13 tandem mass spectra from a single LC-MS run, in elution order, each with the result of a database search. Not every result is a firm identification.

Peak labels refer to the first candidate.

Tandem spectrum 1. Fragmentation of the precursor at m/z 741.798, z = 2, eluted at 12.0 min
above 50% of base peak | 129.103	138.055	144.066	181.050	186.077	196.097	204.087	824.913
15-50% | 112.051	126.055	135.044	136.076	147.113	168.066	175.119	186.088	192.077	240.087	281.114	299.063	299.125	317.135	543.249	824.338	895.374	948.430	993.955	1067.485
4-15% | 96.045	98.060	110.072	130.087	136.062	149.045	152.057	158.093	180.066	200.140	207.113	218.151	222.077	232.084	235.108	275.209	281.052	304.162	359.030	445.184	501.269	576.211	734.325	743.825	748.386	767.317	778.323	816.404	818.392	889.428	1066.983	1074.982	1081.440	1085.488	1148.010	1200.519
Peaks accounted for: 175.12 -> y1 +R, 767.32 -> y6, 824.34 -> y7 +G, 895.37 -> y8 +A, 1081.44 -> y10 +GE, 186.09 -> b2 +AN, 158.09 -> a2, 136.08 -> immonium Y
Candidates, best first:
1. ANSEGEAGPC[Carbamidomethyl]DYGR, high

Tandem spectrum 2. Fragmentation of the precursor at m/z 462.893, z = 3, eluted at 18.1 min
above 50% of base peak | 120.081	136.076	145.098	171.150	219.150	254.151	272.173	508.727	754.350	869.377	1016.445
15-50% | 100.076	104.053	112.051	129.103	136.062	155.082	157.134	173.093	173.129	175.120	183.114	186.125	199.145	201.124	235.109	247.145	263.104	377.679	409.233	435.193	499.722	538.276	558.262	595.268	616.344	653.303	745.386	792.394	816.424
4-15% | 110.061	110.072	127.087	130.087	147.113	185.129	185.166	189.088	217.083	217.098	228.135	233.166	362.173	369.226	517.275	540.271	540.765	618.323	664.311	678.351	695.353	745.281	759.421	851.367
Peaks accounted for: 175.12 -> y1 +R, 272.17 -> y2 +P, 409.23 -> y3 +H, 538.28 -> y4 +E, 653.30 -> y5 +D, 754.35 -> y6 +T, 377.68 -> y6²⁺, 869.38 -> y7 +D, 435.19 -> y7²⁺, 1016.45 -> y8 +F, 508.73 -> y8²⁺, 173.09 -> b2 +AT, 558.26 -> b10²⁺, 851.37 -> y7-H2O, 499.72 -> y8-H2O²⁺, 155.08 -> b2-H2O, 254.15 -> b3-H2O, 145.10 -> a2, 171.15 -> VV-CO internal, 173.13 -> TV-CO internal, 183.11 -> TV-H2O internal, 189.09 -> DT-CO internal, 199.15 -> VV internal, 201.12 -> TV internal, 217.08 -> DT internal, 219.15 -> VF-CO internal, 235.11 -> FD-CO internal, 247.15 -> VF internal, 263.10 -> FD internal, 362.17 -> VFD internal, 110.07 -> immonium H, 120.08 -> immonium F
Candidates, best first:
1. ATVVFDTDEHPR, very high

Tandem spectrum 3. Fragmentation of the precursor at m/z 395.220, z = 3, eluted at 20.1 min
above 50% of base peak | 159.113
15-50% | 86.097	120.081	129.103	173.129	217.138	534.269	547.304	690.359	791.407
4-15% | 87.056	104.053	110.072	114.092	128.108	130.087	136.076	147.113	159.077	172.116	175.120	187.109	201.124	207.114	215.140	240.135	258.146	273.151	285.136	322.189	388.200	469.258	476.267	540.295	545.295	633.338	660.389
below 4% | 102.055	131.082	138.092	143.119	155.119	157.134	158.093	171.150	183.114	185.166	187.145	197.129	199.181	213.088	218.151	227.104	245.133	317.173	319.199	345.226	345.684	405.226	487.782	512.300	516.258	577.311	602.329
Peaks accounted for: 147.11 -> y1 +K, 218.15 -> y2 +A, 319.20 -> y3 +T, 545.30 -> y5 +PE, 273.15 -> y5²⁺, 285.14 -> b2 +HF, 469.26 -> b4 +LA, 540.30 -> b5 +A, 129.10 -> y1-H2O, 130.09 -> y1-NH3, 201.12 -> y2-NH3, 512.30 -> a5, 86.10 -> immonium L/I, 102.06 -> immonium E, 110.07 -> immonium H, 120.08 -> immonium F
Candidates, best first:
1. HFLAAVPETAK, very high

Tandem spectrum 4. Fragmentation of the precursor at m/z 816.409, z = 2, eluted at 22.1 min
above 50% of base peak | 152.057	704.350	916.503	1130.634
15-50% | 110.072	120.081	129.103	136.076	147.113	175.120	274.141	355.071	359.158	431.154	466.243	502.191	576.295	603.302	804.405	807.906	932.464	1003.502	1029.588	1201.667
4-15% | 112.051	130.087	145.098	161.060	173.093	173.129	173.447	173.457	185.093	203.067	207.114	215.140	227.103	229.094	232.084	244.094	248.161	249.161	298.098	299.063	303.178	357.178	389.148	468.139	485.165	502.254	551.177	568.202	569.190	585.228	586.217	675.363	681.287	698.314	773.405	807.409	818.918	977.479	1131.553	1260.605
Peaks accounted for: 175.12 -> y1 +R, 303.18 -> y2 +Q, 466.24 -> y3 +Y, 603.30 -> y4 +H, 704.35 -> y5 +T, 916.50 -> y7 +VI, 1029.59 -> y8 +I, 1130.63 -> y9 +T, 1201.67 -> y10 +A, 203.07 -> b2 +SD, 431.15 -> b4 +NN, 502.19 -> b5 +A, 485.17 -> b5-NH3, 585.23 -> b6-H2O, 586.22 -> b6-NH3, 698.31 -> b7-H2O, 807.41 -> prec-H2O²⁺, 807.91 -> prec-NH3²⁺, 145.10 -> AT-CO internal, 173.09 -> AT internal, 215.14 -> TI internal, 229.09 -> NN internal, 110.07 -> immonium H, 136.08 -> immonium Y
Candidates, best first:
1. SDNNATIVITHYQR, very high

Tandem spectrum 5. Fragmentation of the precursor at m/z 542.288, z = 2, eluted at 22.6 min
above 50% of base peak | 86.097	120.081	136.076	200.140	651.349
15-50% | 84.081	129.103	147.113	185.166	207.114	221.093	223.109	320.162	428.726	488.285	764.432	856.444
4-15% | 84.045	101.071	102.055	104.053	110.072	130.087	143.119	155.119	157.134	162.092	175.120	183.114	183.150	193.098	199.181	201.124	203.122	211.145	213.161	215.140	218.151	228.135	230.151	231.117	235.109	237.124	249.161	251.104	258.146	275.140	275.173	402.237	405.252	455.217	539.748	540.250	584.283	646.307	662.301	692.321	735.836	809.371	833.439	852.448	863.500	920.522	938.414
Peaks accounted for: 147.11 -> y1 +K, 402.24 -> y4 +PTG, 646.31 -> y6 +ED, 856.44 -> y8 +PI, 428.73 -> y8²⁺, 228.14 -> b2 +NI, 129.10 -> y1-H2O, 130.09 -> y1-NH3, 200.14 -> a2, 455.22 -> PIED internal, 84.05 -> immonium E-H2O, 84.08 -> immonium K-NH3, 86.10 -> immonium L/I, 102.06 -> immonium E
Candidates, best first:
1. NIPIEDPTGK, high

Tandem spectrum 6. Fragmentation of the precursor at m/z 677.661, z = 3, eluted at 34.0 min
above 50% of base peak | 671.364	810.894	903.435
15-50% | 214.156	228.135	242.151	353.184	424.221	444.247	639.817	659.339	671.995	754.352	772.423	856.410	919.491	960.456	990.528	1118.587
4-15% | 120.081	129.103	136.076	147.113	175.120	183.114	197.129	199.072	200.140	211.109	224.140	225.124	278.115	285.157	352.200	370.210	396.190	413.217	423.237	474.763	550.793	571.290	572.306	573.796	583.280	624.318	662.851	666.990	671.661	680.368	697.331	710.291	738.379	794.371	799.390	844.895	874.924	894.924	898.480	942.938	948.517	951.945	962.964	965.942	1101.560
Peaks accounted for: 175.12 -> y1 +R, 794.37 -> y13²⁺, 844.90 -> y14²⁺ +T, 444.25 -> b4, 671.66 -> prec-H2O³⁺, 120.08 -> immonium F, 136.08 -> immonium Y, 672.00 -> prec-H2O³⁺ M+1
Candidates, best first:
1. QTLTAQFLYDHADNHTR, moderate
2. QLTTAQFLYDHADNHTR, very low
These differ by one swap of neighbours.

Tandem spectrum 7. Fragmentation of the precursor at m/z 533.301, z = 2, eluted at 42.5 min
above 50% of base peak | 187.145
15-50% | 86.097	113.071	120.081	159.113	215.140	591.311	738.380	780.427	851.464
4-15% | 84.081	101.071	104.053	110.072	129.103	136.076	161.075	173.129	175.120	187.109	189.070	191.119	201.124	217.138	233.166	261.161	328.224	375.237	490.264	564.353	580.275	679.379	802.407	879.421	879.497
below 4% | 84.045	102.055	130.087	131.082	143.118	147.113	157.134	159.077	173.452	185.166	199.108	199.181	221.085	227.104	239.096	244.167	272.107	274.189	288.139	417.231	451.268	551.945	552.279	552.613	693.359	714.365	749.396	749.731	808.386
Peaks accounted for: 175.12 -> y1 +R, 375.24 -> y3 +IS, 490.26 -> y4 +D, 591.31 -> y5 +T, 738.38 -> y6 +F, 851.46 -> y7 +I, 215.14 -> b2 +TI, 328.22 -> b3 +I, 417.23 -> y7-H2O²⁺, 187.15 -> a2, 173.13 -> IS-CO internal, 201.12 -> IS internal, 233.17 -> IF-CO internal, 261.16 -> IF internal, 86.10 -> immonium L/I, 120.08 -> immonium F
Candidates, best first:
1. TIIFTDISR, very high

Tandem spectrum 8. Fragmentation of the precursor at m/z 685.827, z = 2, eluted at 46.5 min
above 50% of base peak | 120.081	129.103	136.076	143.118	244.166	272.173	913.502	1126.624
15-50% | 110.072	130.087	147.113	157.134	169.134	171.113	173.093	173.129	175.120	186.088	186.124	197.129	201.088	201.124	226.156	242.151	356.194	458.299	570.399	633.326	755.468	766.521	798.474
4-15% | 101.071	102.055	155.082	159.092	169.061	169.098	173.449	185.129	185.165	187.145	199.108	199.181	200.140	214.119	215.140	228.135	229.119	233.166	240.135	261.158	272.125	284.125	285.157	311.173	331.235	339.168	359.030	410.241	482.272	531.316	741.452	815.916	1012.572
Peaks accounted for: 147.11 -> y1 +K, 171.11 -> b2 +LG, 242.15 -> b3 +A, 129.10 -> y1-H2O, 130.09 -> y1-NH3, 186.12 -> y2-H2O, 143.12 -> a2, 102.06 -> immonium E, 120.08 -> immonium F, 136.08 -> immonium Y
Candidates, best first:
1. LGAEFEYDELGK, high

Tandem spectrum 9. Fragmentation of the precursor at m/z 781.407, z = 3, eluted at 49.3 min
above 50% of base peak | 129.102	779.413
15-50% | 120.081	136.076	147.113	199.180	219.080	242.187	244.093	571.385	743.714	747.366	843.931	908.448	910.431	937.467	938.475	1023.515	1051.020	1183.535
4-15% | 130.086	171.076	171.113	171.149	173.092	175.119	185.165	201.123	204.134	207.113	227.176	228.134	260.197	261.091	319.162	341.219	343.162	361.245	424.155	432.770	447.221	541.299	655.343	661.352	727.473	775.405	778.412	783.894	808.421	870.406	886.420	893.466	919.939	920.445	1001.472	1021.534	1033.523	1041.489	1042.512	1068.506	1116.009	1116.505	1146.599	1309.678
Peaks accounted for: 147.11 -> y1 +K, 260.20 -> y2 +I, 361.25 -> y3 +T, 571.39 -> y5 +PI, 727.47 -> y7 +GV, 432.77 -> y8²⁺ +H, 1309.68 -> y13, 655.34 -> y13²⁺, 778.41 -> y15²⁺ +FV, 843.93 -> y16²⁺ +M, 893.47 -> y17²⁺ +V, 1051.02 -> y20²⁺ +GEE, 743.71 -> y21³⁺ +K, 242.19 -> b2 +LK, 886.42 -> b17²⁺, 129.10 -> y1-H2O, 130.09 -> y1-NH3, 1042.51 -> y20-NH3²⁺, 775.41 -> prec-H2O³⁺, 120.08 -> immonium F
Candidates, best first:
1. LKGEEVMFVGGSDEHGVPITIK, very high

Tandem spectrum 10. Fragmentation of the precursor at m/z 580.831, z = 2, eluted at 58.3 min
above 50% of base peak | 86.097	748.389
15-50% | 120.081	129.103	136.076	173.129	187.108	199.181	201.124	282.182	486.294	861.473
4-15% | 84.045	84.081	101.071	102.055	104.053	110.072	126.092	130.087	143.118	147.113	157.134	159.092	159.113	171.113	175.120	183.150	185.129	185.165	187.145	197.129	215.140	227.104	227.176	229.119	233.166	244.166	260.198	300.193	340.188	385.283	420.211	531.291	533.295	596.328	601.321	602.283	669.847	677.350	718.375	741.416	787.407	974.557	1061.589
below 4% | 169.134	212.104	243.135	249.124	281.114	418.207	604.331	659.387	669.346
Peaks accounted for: 147.11 -> y1 +K, 260.20 -> y2 +L, 486.29 -> y4 +PE, 601.32 -> y5 +D, 748.39 -> y6 +F, 861.47 -> y7 +I, 974.56 -> y8 +I, 1061.59 -> y9 +S, 187.11 -> b2 +VS, 300.19 -> b3 +I, 129.10 -> y1-H2O, 130.09 -> y1-NH3, 282.18 -> b3-H2O, 159.11 -> a2, 173.13 -> SI-CO internal, 199.18 -> II-CO internal, 201.12 -> SI internal, 215.14 -> EL-CO internal, 227.10 -> PE internal, 227.18 -> II internal, 243.14 -> EL internal, 340.19 -> PEL internal, 84.05 -> immonium E-H2O, 84.08 -> immonium K-NH3, 86.10 -> immonium L/I, 102.06 -> immonium E, 120.08 -> immonium F
Candidates, best first:
1. VSIIFDPELK, very high

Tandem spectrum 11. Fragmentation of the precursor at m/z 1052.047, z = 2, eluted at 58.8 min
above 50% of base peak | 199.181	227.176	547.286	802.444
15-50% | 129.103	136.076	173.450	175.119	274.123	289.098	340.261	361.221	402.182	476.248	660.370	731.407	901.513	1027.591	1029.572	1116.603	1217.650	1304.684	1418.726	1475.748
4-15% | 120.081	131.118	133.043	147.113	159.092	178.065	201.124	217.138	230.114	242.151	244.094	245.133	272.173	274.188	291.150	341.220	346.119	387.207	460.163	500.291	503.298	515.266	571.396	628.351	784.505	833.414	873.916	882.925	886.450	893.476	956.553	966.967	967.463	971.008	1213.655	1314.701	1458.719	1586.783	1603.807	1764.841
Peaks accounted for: 175.12 -> y1 +R, 274.19 -> y2 +V, 361.22 -> y3 +S, 476.25 -> y4 +D, 547.29 -> y5 +A, 660.37 -> y6 +I, 731.41 -> y7 +A, 802.44 -> y8 +A, 901.51 -> y9 +V, 1029.57 -> y10 +Q, 1116.60 -> y11 +S, 1217.65 -> y12 +T, 1304.68 -> y13 +S, 1418.73 -> y14 +N, 1475.75 -> y15 +G, 1603.81 -> y16 +Q, 227.18 -> b2 +LI, 340.26 -> b3 +I, 500.29 -> b4 +C[Carbamidomethyl], 628.35 -> b5 +Q, 886.45 -> b8 +GNS, 1458.72 -> y15-NH3, 1586.78 -> y16-NH3, 873.92 -> y17-NH3²⁺, 199.18 -> a2, 242.15 -> VAA internal, 274.12 -> IC[Carbamidomethyl] internal, 289.10 -> C[Carbamidomethyl]Q internal, 346.12 -> C[Carbamidomethyl]QG internal, 387.21 -> IIC[Carbamidomethyl] internal, 402.18 -> IC[Carbamidomethyl]Q internal, 460.16 -> C[Carbamidomethyl]QGN internal, 515.27 -> IIC[Carbamidomethyl]Q internal, 133.04 -> immonium C(cam)
Candidates, best first:
1. LIIC[Carbamidomethyl]QGNSTSQVAAIADSVR, very high

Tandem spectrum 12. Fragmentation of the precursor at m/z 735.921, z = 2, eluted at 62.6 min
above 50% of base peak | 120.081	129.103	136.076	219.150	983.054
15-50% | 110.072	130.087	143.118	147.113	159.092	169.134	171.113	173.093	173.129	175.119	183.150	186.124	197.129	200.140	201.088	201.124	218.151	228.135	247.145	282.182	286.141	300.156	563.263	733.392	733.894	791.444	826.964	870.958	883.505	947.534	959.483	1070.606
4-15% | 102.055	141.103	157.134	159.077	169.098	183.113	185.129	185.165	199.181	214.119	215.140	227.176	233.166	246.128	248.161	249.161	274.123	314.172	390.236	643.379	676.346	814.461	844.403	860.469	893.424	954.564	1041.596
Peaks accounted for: 147.11 -> y1 +K, 563.26 -> y6, 676.35 -> y7 +I, 860.47 -> y9 +AL, 1070.61 -> y11 +PI, 201.12 -> b2 +IS, 129.10 -> y1-H2O, 130.09 -> y1-NH3, 183.11 -> b2-H2O, 282.18 -> b3-H2O, 173.13 -> a2
Candidates, best first:
1. ISVTPIALIGGAAC[Carbamidomethyl]K, high

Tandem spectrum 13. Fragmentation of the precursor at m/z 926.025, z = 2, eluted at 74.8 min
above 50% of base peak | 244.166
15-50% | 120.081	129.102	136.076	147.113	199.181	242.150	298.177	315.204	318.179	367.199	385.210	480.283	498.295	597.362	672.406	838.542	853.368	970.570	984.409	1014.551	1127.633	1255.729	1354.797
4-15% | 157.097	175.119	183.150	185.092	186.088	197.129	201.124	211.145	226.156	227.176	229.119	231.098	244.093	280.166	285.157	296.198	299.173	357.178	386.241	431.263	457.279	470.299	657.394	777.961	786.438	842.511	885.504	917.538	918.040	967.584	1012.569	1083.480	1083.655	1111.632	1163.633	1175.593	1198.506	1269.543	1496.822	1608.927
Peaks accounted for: 147.11 -> y1 +K, 318.18 -> y4 +GGG, 431.26 -> y5 +I, 672.41 -> y8 +GAL, 842.51 -> y10 +GI, 970.57 -> y12 +GA, 1083.66 -> y13 +L, 1496.82 -> y20, 242.15 -> b3 +GAL, 129.10 -> y1-H2O
Candidates, best first:
1. GALIGGGGGGALGAGIGALIGGGK, high

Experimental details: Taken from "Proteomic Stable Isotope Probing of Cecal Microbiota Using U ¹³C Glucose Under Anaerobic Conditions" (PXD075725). Recorded for this sample: organism: mouse cecal microbiota; treatment: 100% U-13C glucose labelling; medium: deoxygenated M9 medium with 0.3 g/L sodium thioglycolate; setting: anaerobic incubation. The protease here was trypsin. Mass spectrometer Orbitrap Fusion Lumos, fragmentation HCD.